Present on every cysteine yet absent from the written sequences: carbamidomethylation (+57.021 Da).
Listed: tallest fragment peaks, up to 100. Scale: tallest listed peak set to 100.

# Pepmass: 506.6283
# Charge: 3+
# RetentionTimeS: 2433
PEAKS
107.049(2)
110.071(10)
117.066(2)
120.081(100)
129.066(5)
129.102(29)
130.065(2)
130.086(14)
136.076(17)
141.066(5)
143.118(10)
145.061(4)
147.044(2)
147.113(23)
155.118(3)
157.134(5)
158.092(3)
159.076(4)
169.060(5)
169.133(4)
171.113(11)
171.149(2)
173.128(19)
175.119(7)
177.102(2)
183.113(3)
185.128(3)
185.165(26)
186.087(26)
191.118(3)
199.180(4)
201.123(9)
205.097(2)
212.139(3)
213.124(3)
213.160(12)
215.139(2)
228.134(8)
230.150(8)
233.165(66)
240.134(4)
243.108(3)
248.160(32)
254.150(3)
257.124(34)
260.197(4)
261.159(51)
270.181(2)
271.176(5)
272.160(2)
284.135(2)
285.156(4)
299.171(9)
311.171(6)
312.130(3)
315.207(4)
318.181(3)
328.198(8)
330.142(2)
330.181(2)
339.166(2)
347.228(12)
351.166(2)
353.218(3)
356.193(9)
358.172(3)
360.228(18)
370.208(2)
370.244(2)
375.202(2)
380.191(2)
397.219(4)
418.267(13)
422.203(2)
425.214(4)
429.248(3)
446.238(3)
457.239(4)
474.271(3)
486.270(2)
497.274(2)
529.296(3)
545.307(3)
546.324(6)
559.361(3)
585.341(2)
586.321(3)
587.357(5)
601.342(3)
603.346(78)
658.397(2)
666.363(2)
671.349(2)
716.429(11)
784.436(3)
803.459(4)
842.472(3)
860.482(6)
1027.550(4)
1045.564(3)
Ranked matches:
1. FLVLGGAGSIGQAVTK | 99%
PTMs: none
Error: +1.1 ppm
Bond coverage: 13 of 15
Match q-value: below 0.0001
Taxon: Aliivibrio salmonicida
Measured neutral mass: 1516.863 Da
Stretches of unproven order: F1-L2
Assigned peaks: 117.066 -> internal GS-CO, 120.081 -> imm F, 129.066 -> internal GA, 129.102 -> y1-H2O, 130.086 -> y1-NH3, 143.118 -> internal LG-CO, 145.061 -> internal GS, 147.113 -> y1, 158.092 -> internal GQ-CO, 171.113 -> internal LG, 185.165 -> internal LV-CO, 186.087 -> internal GQ, 201.123 -> y4-NH3++, 213.160 -> internal LV, 228.134 -> internal LGG, 230.150 -> y2-H2O, 233.165 -> a2, 243.108 -> internal GGAG, 248.160 -> y2, 254.150 -> internal AVT-H2O, 257.124 -> internal GQA, 261.159 -> b2, 270.181 -> internal VLG, 272.160 -> internal AVT, 299.171 -> internal IGQ, 347.228 -> y3, 356.193 -> internal GQAV, 360.228 -> b3, 370.208 -> internal IGQA, 418.267 -> y4, 529.296 -> y5-NH3, 546.324 -> y5, 559.361 -> a6, 585.341 -> y6-H2O, 586.321 -> y6-NH3, 587.357 -> b6, 603.346 -> y6, 658.397 -> b7, 716.429 -> y7, 784.436 -> b9-H2O, 803.459 -> y8, 842.472 -> y9-H2O, 860.482 -> y9, 1027.550 -> y12-H2O, 1045.564 -> y12

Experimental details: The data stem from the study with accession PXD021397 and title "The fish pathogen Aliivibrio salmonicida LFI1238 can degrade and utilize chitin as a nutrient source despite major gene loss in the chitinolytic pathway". Taxon: Aliivibrio salmonicida LFI1238. Sample conditions: strain: LFI1238; medium: minimal medium with 1% beta-chitin as sole carbon source; time: mid-exponential phase. The peptides result from digestion with trypsin. Acquisition: HCD on Q Exactive.